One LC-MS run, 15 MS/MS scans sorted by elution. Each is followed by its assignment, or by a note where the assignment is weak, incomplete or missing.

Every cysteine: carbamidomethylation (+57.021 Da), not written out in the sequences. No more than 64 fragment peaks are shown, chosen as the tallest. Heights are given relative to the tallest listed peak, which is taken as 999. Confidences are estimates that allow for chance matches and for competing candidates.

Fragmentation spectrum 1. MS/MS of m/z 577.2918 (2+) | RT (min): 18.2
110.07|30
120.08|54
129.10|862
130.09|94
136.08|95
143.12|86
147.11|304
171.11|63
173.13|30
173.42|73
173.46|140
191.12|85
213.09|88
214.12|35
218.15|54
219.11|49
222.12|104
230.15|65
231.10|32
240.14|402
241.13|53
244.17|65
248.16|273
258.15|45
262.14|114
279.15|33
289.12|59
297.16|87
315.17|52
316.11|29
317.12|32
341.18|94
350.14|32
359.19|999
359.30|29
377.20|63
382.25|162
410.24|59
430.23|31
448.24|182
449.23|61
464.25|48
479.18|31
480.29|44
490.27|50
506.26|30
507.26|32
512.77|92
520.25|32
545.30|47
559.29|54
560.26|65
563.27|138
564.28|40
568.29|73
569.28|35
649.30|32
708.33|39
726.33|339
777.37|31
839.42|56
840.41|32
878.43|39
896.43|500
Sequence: EKGIYDAETK (high, 99%)
Intensity explained: 73%; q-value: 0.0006; Protein match: Formate acetyltransferase (pflB, D5RDZ7); Residues the ladder does not order: none
Interpreted peaks:
m/z 359.19: y3-H2O
m/z 129.10: y1-H2O
m/z 896.43: y8
m/z 240.14: b2-H2O
m/z 726.33: y6
m/z 147.11: y1
m/z 248.16: y2
m/z 448.24: y4
m/z 563.27: y5
m/z 136.08: Imm-Y
m/z 130.09: y1-NH3
m/z 512.77: y9^2
m/z 213.09: internal ET-H2O
m/z 297.16: b3-H2O
m/z 143.12: internal GI-CO
m/z 568.29: precursor-H2O^2
m/z 230.15: a2
m/z 171.11: internal GI
m/z 377.20: y3
m/z 410.24: b4-H2O
m/z 839.42: y7
m/z 315.17: b3
m/z 258.15: b2
m/z 708.33: y6-H2O
m/z 878.43: y8-H2O
m/z 350.14: internal YDA
m/z 231.10: internal ET
m/z 479.18: internal YDAE
m/z 777.37: b7
m/z 430.23: y4-H2O

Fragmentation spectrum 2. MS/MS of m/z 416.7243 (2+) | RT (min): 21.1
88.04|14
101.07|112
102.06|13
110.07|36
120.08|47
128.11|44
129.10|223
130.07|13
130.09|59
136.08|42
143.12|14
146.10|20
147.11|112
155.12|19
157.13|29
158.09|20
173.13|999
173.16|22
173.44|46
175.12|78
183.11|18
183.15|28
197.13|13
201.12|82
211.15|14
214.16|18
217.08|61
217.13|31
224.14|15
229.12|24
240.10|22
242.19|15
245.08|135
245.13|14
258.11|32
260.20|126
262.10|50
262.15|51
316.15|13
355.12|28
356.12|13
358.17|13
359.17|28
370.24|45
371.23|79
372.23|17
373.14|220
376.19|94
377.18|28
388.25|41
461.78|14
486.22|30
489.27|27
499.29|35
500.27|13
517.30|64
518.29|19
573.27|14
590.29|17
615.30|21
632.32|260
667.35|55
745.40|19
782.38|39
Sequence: SLDEQLK (high, 99%)
Intensity explained: 73%; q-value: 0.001; Protein match: Aspartate--ammonia ligase (asnA, P58824); Residues the ladder does not order: S1-L2
Interpreted peaks:
m/z 173.13: a2
m/z 632.32: y5
m/z 129.10: y1-H2O
m/z 373.14: internal DEQ
m/z 245.08: internal DE
m/z 260.20: y2
m/z 147.11: y1
m/z 101.07: Imm-Q
m/z 201.12: b2
m/z 371.23: y3-NH3
m/z 517.30: y4
m/z 217.08: internal DE-CO
m/z 130.09: y1-NH3
m/z 370.24: y3-H2O
m/z 388.25: y3
m/z 499.29: y4-H2O
m/z 258.11: internal EQ
m/z 486.22: internal LDEQ
m/z 355.12: internal DEQ-H2O
m/z 229.12: internal LD
m/z 240.10: internal EQ-H2O
m/z 615.30: y5-NH3
m/z 183.11: b2-H2O
m/z 88.04: Imm-D
m/z 102.06: Imm-E
m/z 316.15: b3
m/z 500.27: y4-NH3

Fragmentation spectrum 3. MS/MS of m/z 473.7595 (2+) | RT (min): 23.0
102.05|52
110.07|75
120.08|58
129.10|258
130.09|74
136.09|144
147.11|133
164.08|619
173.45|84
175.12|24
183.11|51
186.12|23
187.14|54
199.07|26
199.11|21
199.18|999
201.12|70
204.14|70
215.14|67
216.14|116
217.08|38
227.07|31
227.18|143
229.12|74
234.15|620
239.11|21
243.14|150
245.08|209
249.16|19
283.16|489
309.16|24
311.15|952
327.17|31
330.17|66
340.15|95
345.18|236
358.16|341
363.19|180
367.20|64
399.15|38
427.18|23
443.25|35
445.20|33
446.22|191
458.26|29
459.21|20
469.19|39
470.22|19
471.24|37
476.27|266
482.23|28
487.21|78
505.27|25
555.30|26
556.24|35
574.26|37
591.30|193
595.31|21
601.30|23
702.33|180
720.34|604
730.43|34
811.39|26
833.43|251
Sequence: IIEDLESK (high, 99%)
Intensity explained: 62%; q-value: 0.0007; Protein match: Aminotransferase (HMPREF0397_0747, D5RC12); Residues the ladder does not order: none
Interpreted peaks:
m/z 199.18: a2
m/z 234.15: y2
m/z 720.34: y6
m/z 358.16: internal IED
m/z 476.27: y4
m/z 129.10: y1-H2O
m/z 833.43: y7
m/z 345.18: y3-H2O
m/z 245.08: internal ED
m/z 591.30: y5
m/z 363.19: y3
m/z 702.33: y6-H2O
m/z 243.14: internal IE
m/z 227.18: b2
m/z 147.11: y1
m/z 216.14: y2-H2O
m/z 340.15: internal IED-H2O
m/z 229.12: internal DL
m/z 130.09: y1-NH3
m/z 201.12: internal DL-CO
m/z 215.14: internal IE-CO
m/z 330.17: internal LES
m/z 102.05: Imm-E
m/z 217.08: internal ES
m/z 471.24: b4
m/z 443.25: a4
m/z 445.20: internal DLES
m/z 227.07: internal ED-H2O
m/z 458.26: y4-H2O
m/z 199.07: internal ES-H2O

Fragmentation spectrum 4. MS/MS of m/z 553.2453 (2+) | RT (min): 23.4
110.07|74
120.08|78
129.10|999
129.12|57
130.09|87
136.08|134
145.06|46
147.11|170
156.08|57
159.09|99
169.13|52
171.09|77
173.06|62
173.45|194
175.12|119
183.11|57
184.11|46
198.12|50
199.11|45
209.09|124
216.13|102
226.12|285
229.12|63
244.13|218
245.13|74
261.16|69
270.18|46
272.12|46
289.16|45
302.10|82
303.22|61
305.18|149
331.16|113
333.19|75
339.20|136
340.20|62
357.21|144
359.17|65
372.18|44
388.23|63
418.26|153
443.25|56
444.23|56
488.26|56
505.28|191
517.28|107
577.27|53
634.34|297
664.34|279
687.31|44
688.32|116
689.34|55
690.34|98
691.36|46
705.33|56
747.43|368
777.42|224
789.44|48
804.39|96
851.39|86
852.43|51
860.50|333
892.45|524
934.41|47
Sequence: DGEVQDEWK (fairly high, 90%)
Intensity explained: 24%; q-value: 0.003; Protein match: Glutathione hydrolase proenzyme (ggt, D5REB7); Residues the ladder does not order: D1-G2, D6-E7
Interpreted peaks:
m/z 129.10: y1-H2O
m/z 147.11: y1
m/z 159.09: Imm-W
m/z 804.39: y6
m/z 130.09: y1-NH3
m/z 302.10: b3
m/z 333.19: y2
m/z 173.06: b2
m/z 444.23: y3-H2O
m/z 705.33: y5
m/z 577.27: y4
m/z 145.06: a2
m/z 687.31: y5-H2O

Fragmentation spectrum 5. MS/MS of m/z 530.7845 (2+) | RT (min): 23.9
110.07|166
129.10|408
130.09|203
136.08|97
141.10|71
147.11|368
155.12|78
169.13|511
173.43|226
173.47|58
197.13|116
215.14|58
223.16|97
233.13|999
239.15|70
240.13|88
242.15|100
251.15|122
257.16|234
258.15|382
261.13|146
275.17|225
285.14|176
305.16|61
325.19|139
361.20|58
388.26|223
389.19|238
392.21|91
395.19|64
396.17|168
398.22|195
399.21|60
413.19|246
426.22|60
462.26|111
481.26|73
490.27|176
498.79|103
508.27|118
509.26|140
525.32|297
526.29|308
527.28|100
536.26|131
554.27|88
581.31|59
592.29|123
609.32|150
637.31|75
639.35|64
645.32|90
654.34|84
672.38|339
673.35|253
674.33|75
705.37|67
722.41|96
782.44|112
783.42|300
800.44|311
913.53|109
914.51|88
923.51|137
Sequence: M(ox)LQFHIQK (high, 99%)
Intensity explained: 59%; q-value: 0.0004; Protein match: Glucose-1-phosphate adenylyltransferase (glgC, Q8RF63); Residues the ladder does not order: none
Interpreted peaks:
m/z 233.13: a2
m/z 129.10: y1-H2O
m/z 258.15: y2-NH3
m/z 147.11: y1
m/z 672.38: y5
m/z 800.44: y6
m/z 783.42: y6-NH3
m/z 525.32: y4
m/z 413.19: internal QFH
m/z 389.19: b3
m/z 275.17: y2
m/z 388.26: y3
m/z 130.09: y1-NH3
m/z 398.22: internal FHI
m/z 285.14: internal FH
m/z 110.07: Imm-H
m/z 609.32: b5-CH4SO
m/z 261.13: b2
m/z 325.19: b3-CH4SO
m/z 536.26: b4
m/z 251.15: internal HI
m/z 197.13: b2-CH4SO
m/z 913.53: y7
m/z 498.79: precursor-CH4SO^2
m/z 242.15: internal LQ
m/z 223.16: internal HI-CO
m/z 392.21: y6-NH3^2

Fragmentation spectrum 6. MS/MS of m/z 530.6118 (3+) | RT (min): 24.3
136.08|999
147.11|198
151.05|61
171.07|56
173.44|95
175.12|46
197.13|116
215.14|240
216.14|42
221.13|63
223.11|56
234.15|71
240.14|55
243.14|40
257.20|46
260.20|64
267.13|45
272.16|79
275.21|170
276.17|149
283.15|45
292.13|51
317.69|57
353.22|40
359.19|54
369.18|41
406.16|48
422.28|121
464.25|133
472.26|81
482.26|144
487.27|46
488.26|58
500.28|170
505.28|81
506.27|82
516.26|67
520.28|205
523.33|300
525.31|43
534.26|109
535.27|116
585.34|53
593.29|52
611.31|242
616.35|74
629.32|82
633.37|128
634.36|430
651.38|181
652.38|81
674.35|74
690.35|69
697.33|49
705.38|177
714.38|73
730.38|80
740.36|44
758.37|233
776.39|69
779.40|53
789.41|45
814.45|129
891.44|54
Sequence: EIKEEFYQTFKK (high, 99%)
Intensity explained: 61%; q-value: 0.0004; Protein match: Peptidase M20 domain-containing protein 2 (amaA, D5RD34); Residues the ladder does not order: E1-I2, K3-E5
Interpreted peaks:
m/z 136.08: Imm-Y
m/z 634.36: y5-NH3
m/z 523.33: y4
m/z 611.31: b5-H2O
m/z 215.14: a2
m/z 758.37: b6-H2O
m/z 147.11: y1
m/z 651.38: y5
m/z 275.21: y2
m/z 276.17: internal FK
m/z 482.26: b4-H2O
m/z 814.45: y6
m/z 633.37: y5-H2O
m/z 422.28: y3
m/z 534.26: b8^2
m/z 629.32: b5
m/z 505.28: internal QTFK
m/z 674.35: y10^2
m/z 776.39: b6
m/z 317.69: y5-NH3^2
m/z 292.13: internal YQ
m/z 406.16: internal EEF
m/z 257.20: y2-H2O
m/z 216.14: a2 isotope
m/z 353.22: b3-H2O
m/z 243.14: b2

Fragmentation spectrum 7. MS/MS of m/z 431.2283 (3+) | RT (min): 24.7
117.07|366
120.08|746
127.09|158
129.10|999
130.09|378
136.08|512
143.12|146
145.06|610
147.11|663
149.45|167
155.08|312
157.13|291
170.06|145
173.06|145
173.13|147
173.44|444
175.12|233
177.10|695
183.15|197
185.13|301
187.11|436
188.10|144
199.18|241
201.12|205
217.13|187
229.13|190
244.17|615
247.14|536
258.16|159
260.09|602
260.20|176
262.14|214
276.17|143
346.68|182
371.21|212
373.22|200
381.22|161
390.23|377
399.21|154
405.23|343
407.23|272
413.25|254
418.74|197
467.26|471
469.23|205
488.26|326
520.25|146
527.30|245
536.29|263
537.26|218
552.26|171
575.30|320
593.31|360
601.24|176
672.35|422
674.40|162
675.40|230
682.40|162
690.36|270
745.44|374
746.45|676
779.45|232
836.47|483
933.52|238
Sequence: SGDVPGPFKYPK (high, 99%)
Intensity explained: 43%; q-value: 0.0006; Protein match: L-serine ammonia-lyase (sdaA, D5RCJ4); Residues the ladder does not order: S1-G2, F8-K9
Interpreted peaks:
m/z 129.10: y1-H2O
m/z 120.08: Imm-F
m/z 147.11: y1
m/z 244.17: y2
m/z 145.06: b2
m/z 260.09: b3
m/z 136.08: Imm-Y
m/z 836.47: y7
m/z 467.26: y8^2
m/z 130.09: y1-NH3
m/z 390.23: y6^2
m/z 117.07: a2
m/z 407.23: y3
m/z 690.36: internal PGPFKY
m/z 527.30: internal PGPFK
m/z 933.52: y8
m/z 779.45: y6
m/z 373.22: internal PFK
m/z 418.74: y7^2
m/z 682.40: y5

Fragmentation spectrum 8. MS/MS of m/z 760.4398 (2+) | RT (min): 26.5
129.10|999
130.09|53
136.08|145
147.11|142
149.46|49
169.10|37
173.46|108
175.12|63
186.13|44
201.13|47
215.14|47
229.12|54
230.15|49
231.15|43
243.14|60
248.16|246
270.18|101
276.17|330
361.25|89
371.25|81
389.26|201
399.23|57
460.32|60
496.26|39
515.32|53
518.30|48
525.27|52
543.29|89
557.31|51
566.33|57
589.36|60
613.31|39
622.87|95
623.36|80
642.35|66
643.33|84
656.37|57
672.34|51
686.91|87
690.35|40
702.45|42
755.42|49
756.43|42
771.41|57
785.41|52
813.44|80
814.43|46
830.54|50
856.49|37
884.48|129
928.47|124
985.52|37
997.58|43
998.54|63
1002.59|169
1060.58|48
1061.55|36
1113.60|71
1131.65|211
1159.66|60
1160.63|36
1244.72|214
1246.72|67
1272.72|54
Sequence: FKIEGDKLEVLTK (high, 99%)
Intensity explained: 64%; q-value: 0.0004; Protein match: UDP-N-acetylglucosamine 1-carboxyvinyltransferase (murA, Q8RIQ1); Residues the ladder does not order: G5-D6
Interpreted peaks:
m/z 129.10: y1-H2O
m/z 276.17: b2
m/z 248.16: y2
m/z 1244.72: y11
m/z 1131.65: y10
m/z 389.26: b3
m/z 1002.59: y9
m/z 147.11: y1
m/z 622.87: y11^2
m/z 361.25: y3
m/z 686.91: y12^2
m/z 371.25: b3-H2O
m/z 243.14: internal IE
m/z 589.36: y5
m/z 460.32: y4
m/z 1159.66: b10
m/z 566.33: y10^2
m/z 1272.72: b11
m/z 229.12: internal EV
m/z 130.09: y1-NH3
m/z 557.31: b5-H2O
m/z 672.34: b6-H2O
m/z 830.54: y7
m/z 230.15: y2-H2O
m/z 1060.58: b9
m/z 518.30: b4
m/z 201.13: internal EV-CO
m/z 215.14: internal LT
m/z 702.45: y6
m/z 690.35: b6

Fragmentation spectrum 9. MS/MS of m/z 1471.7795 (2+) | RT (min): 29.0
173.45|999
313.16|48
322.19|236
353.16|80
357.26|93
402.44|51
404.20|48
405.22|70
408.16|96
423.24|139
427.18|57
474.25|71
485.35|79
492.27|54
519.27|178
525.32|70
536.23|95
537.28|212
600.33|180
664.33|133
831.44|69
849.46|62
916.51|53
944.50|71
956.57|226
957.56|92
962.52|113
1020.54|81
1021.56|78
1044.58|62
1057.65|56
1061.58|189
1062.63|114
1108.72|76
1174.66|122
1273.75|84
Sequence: IAHTNPNTLVIVDNTFATPYM(ox)QKPLK (low, 45%); alternatively LAHTNPNTLVIVDNTFATPYM(ox)QKPLK (low, 45%)
Interpreted peaks (best match):
m/z 322.19: b3
m/z 956.57: y8-CH4SO
m/z 537.28: b5
m/z 1061.58: b10
m/z 519.27: b5-H2O
m/z 423.24: b4
m/z 1174.66: b11
m/z 962.52: b9
m/z 408.16: internal PYM(ox)
m/z 357.26: y3
m/z 1273.75: b12
m/z 1020.54: y8
m/z 353.16: internal HTN
m/z 485.35: y4
m/z 944.50: b9-H2O
m/z 405.22: b4-H2O
m/z 1044.58: b10-NH3

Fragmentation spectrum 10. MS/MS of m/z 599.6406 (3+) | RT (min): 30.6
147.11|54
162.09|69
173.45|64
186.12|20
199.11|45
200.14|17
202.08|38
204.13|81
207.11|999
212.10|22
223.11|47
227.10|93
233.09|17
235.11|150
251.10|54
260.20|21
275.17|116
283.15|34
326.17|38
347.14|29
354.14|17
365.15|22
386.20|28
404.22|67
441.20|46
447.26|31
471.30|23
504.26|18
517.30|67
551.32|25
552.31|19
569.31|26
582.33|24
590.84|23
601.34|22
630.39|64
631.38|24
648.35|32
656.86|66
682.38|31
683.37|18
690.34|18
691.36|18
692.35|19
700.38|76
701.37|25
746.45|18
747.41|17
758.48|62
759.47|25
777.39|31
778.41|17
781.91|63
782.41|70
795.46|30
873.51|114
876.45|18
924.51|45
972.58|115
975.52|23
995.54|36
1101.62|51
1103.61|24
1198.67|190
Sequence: SFYSNPEVDKLLEAGK (high, 99%)
Intensity explained: 79%; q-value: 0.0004; Protein match: ABC transporter, substrate-binding protein, family 5 (oppA3, D5RBV3); Residues the ladder does not order: S1-F2
Interpreted peaks:
m/z 207.11: a2
m/z 1198.67: y11
m/z 235.11: b2
m/z 275.17: y3
m/z 972.58: y9
m/z 873.51: y8
m/z 227.10: internal PE
m/z 204.13: y2
m/z 700.38: y13^2
m/z 782.41: y14^2 isotope
m/z 517.30: y5
m/z 404.22: y4
m/z 656.86: y12^2
m/z 630.39: y6
m/z 781.91: y14^2
m/z 758.48: y7
m/z 147.11: y1
m/z 251.10: internal YS
m/z 1101.62: y10
m/z 223.11: internal YS-CO
m/z 441.20: internal PEVD
m/z 199.11: internal PE-CO
m/z 326.17: internal PEV
m/z 202.08: internal SN
m/z 648.35: y12-NH3^2
m/z 682.38: internal PEVDKL
m/z 347.14: internal YSN-H2O
m/z 386.20: y4-H2O
m/z 551.32: y10^2
m/z 590.84: y11-H2O^2
m/z 365.15: internal YSN
m/z 212.10: internal NP
m/z 186.12: y2-H2O
m/z 233.09: internal YS-H2O

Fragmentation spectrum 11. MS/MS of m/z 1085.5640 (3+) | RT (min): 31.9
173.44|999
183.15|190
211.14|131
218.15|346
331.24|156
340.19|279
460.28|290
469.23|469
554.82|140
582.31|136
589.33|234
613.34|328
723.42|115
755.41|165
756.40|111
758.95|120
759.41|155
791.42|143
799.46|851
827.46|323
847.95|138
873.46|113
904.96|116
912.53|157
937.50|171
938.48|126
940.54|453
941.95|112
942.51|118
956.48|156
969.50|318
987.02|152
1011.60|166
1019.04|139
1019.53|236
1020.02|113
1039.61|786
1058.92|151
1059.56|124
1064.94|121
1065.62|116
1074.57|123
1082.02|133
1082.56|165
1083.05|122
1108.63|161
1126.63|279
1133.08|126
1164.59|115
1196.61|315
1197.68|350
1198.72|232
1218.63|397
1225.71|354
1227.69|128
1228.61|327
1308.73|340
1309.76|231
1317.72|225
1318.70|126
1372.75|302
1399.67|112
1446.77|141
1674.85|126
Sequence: VLREDTILVSVM(ox)HANNEVGSFQPIEEIAK (high, 99%)
Intensity explained: 60%; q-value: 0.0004; Protein match: Cysteine desulfurase (nifS, D5RE20); Residues the ladder does not order: V1-D5, T6-I7, G19-S20, P23-I24, A28-K29
Interpreted peaks:
m/z 799.46: y7
m/z 1039.61: b9
m/z 469.23: internal PIEE
m/z 940.54: b8
m/z 1218.63: y11
m/z 1225.71: b11
m/z 218.15: y2
m/z 613.34: b5
m/z 1228.61: b22^2
m/z 827.46: b7
m/z 969.50: b17^2
m/z 1372.75: b12
m/z 460.28: y4
m/z 1126.63: b10
m/z 340.19: internal PIE
m/z 1019.53: b18^2 isotope
m/z 589.33: y5
m/z 1317.72: y12
m/z 183.15: internal PI-CO
m/z 755.41: b13^2
m/z 1108.63: b10-H2O
m/z 331.24: y3
m/z 1446.77: y13
m/z 554.82: b10-H2O^2
m/z 1019.04: b18^2
m/z 847.95: b15^2
m/z 582.31: internal PIEEI
m/z 211.14: internal PI
m/z 1674.85: y15
m/z 1074.57: y9
m/z 904.96: b16^2
m/z 1164.59: b21^2
m/z 941.95: y17^2

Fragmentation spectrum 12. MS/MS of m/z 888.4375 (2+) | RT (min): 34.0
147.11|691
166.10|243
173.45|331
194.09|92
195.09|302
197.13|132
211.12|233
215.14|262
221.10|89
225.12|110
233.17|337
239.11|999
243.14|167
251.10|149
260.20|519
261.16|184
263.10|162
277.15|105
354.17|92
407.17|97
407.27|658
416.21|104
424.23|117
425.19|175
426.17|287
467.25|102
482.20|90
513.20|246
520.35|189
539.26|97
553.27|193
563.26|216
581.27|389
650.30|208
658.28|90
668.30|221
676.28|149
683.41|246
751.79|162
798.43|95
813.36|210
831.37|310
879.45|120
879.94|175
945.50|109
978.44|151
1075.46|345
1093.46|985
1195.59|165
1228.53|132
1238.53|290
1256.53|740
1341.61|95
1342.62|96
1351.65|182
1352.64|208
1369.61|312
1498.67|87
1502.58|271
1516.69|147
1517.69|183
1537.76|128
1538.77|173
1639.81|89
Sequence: HTGEGVSYFDYIFIK (high, 99%)
Intensity explained: 76%; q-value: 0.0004; Protein match: SH3b domain-containing protein (HMPREF0397_0745, D5RC10); Residues the ladder does not order: H1-T2, G3-E4
Interpreted peaks:
m/z 239.11: b2
m/z 1093.46: b10
m/z 1256.53: b11
m/z 147.11: y1
m/z 407.27: y3
m/z 260.20: y2
m/z 581.27: b6
m/z 1075.46: b10-H2O
m/z 233.17: internal IF-CO
m/z 1369.61: b12
m/z 831.37: b8
m/z 1238.53: b11-H2O
m/z 513.20: internal SYFD
m/z 683.41: y5
m/z 211.12: a2
m/z 668.30: b7
m/z 563.26: b6-H2O
m/z 813.36: b8-H2O
m/z 650.30: b7-H2O
m/z 553.27: a6
m/z 520.35: y4
m/z 261.16: internal IF
m/z 1517.69: b13 isotope
m/z 879.94: precursor-NH3^2
m/z 425.19: b4
m/z 1538.77: y13 isotope
m/z 1195.59: y9
m/z 263.10: internal FD
m/z 978.44: b9
m/z 251.10: internal SY
m/z 1516.69: b13
m/z 1228.53: a11
m/z 1537.76: y13
m/z 424.23: internal YIF
m/z 945.50: y7
m/z 277.15: internal YI
m/z 407.17: b4-H2O
m/z 1342.62: a12 isotope
m/z 798.43: y6
m/z 1341.61: a12
m/z 482.20: b5
m/z 221.10: b2-H2O
m/z 1498.67: b13-H2O

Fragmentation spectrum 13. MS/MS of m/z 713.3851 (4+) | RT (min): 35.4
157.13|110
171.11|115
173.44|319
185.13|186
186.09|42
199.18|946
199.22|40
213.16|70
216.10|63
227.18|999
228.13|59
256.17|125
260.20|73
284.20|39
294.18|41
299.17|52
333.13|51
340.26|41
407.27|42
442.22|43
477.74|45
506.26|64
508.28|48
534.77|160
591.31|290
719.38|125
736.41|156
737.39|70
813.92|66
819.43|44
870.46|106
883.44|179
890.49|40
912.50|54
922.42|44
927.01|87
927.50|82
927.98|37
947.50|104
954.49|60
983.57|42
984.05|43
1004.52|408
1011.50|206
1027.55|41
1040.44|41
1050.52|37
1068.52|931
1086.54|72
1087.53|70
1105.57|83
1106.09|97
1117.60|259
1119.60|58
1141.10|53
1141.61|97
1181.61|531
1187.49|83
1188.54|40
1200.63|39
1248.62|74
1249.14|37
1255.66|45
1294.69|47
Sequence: IAAVTNADELILNEKDIDYLKDVFK (fairly high, 90%)
Intensity explained: 14%; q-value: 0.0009; Protein match: Serine/threonine protein kinase (HMPREF0397_2114, D5RFX9); Residues the ladder does not order: I1-A2, V4-N6, D8-L10, N13-K15, D16-I17, D18-K21, D22-V23, F24-K25
Interpreted peaks:
m/z 185.13: b2
m/z 256.17: b3
m/z 157.13: a2
m/z 870.46: y14^2
m/z 1141.61: y19^2 isotope
m/z 927.01: y15^2
m/z 1105.57: y18^2
m/z 737.39: y18^3
m/z 813.92: y13^2
m/z 912.50: b17^2
m/z 1141.10: y19^2
m/z 508.28: y4
m/z 1255.66: y10
m/z 1027.55: y8
m/z 294.18: y2

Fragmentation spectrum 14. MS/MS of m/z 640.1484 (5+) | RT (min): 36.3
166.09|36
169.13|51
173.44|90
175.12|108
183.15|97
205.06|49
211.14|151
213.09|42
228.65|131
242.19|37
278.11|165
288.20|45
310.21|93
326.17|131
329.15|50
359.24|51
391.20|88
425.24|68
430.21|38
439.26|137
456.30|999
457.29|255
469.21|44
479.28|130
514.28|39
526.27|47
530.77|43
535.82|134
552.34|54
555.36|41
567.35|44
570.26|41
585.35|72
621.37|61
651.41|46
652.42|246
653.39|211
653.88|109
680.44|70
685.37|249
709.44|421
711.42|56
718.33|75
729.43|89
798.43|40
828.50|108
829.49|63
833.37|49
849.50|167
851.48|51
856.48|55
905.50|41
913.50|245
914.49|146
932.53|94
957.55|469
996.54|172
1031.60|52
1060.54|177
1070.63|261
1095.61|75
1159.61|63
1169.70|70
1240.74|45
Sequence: YNLKPLVEIVATGTGGVDPLVM(ox)GM(ox)GPVPAIR (high, 99%)
Intensity explained: 80%; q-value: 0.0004; Protein match: Acetyl-CoA C-acetyltransferase (atoB, D5RE94); Residues the ladder does not order: Y1-N2, K4-L6, T12-D18, P19-L20
Interpreted peaks:
m/z 456.30: y4
m/z 957.55: b8
m/z 709.44: y7
m/z 1070.63: b9
m/z 685.37: y13^2
m/z 652.42: y6
m/z 913.50: y9
m/z 1060.54: y10
m/z 996.54: y10-CH4SO
m/z 849.50: y9-CH4SO
m/z 278.11: b2
m/z 211.14: internal PL
m/z 914.49: b18^2
m/z 439.26: y4-NH3
m/z 535.82: b9^2
m/z 228.65: y4^2
m/z 326.17: internal DPL
m/z 479.28: b8^2
m/z 828.50: b7
m/z 175.12: y1
m/z 183.15: internal PL-CO
m/z 310.21: internal PLV
m/z 729.43: b6
m/z 391.20: b3
m/z 1095.61: y11-CH4SO
m/z 585.35: b10^2
m/z 1169.70: b10
m/z 425.24: internal VDPL
m/z 1159.61: y11
m/z 711.42: b6-H2O
m/z 856.48: y8
m/z 552.34: internal PLVEI
m/z 359.24: y3
m/z 329.15: internal GGVD
m/z 205.06: internal M(ox)G
m/z 651.41: internal PLVEIV
m/z 1240.74: b11
m/z 288.20: y2
m/z 530.77: y10^2
m/z 213.09: internal DP
m/z 555.36: y5
m/z 905.50: b18-H2O^2
m/z 242.19: internal LK

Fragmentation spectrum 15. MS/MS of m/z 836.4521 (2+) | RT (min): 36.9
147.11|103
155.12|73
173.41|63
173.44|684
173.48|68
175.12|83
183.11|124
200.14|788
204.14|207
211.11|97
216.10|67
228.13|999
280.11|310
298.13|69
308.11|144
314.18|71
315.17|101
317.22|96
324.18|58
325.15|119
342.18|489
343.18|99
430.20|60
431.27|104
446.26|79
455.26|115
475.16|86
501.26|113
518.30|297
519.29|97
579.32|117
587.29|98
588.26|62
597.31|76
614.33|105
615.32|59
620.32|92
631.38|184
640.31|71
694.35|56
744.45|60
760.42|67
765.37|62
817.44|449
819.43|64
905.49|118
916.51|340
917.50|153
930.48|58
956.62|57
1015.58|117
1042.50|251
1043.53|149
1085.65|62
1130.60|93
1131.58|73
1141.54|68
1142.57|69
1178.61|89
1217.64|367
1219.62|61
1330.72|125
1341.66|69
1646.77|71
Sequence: NLNISDVVGEISNIGK (high, 99%)
Intensity explained: 56%; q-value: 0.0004; Protein match: TIGR03545 family protein (HMPREF0397_0789, D5RC54); Residues the ladder does not order: N1-L2
Interpreted peaks:
m/z 228.13: b2
m/z 200.14: a2
m/z 342.18: b3
m/z 817.44: y8
m/z 1217.64: y12
m/z 916.51: y9
m/z 518.30: y5
m/z 204.14: y2
m/z 631.38: y6
m/z 1330.72: y13
m/z 325.15: b3-NH3
m/z 1015.58: y10
m/z 455.26: b4
m/z 501.26: y5-NH3
m/z 431.27: y4
m/z 147.11: y1
m/z 315.17: internal NIS
m/z 211.11: b2-NH3
m/z 317.22: y3
m/z 1130.60: y11
m/z 314.18: a3
m/z 760.42: y7
m/z 430.20: internal NISD

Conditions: Source species: Fusobacterium nucleatum subsp. nucleatum ATCC 23726. The study maps the RNA landscape of Fusobacterium nucleatum and tests the regulatory sRNA FoxI by proteomics. Total protein or outer membrane fractions were analysed from bacteria carrying an empty vector, a FoxI overexpression plasmid, or a plasmid expressing the mutant FoxI-3C, with a gel region of interest analysed. Sample details: strain: ATCC 23726. Proteins were cut into peptides with trypsin. Tandem mass spectra were obtained on Orbitrap Fusion by means of HCD fragmentation.